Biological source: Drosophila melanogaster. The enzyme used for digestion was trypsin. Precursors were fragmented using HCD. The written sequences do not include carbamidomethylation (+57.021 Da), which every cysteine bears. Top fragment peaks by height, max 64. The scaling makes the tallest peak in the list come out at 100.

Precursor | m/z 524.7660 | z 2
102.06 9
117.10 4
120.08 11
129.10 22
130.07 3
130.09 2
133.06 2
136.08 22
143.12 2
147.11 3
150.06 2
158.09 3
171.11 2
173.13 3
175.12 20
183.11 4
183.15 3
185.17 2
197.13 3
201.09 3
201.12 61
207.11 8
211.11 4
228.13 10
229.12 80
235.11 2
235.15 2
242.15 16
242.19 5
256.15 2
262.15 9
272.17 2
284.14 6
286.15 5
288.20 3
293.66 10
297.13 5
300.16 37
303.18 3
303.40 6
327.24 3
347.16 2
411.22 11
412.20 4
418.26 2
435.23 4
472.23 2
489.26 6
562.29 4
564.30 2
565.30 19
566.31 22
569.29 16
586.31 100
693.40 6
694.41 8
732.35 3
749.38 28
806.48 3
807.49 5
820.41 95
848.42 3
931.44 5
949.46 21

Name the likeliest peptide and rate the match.
VEAYPWQR - 99%

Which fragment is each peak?
immonium E 102.06
immonium Y 136.08
y1-NH3 158.09
y1 175.12
int EA 201.09
a2 201.12
int AY-CO 207.11
b2-H2O 211.11
b2 229.12
int AY 235.11
int PW-CO 256.15
int PW 284.14
y2-NH3 286.15
y4^2+ 293.66
b3 300.16
y2 303.18
int PWQ 412.20
y3-NH3 472.23
y3 489.26
y4-NH3 569.29
y4 586.31
y5-NH3 732.35
y5 749.38
y6 820.41
y7-H2O 931.44
y7 949.46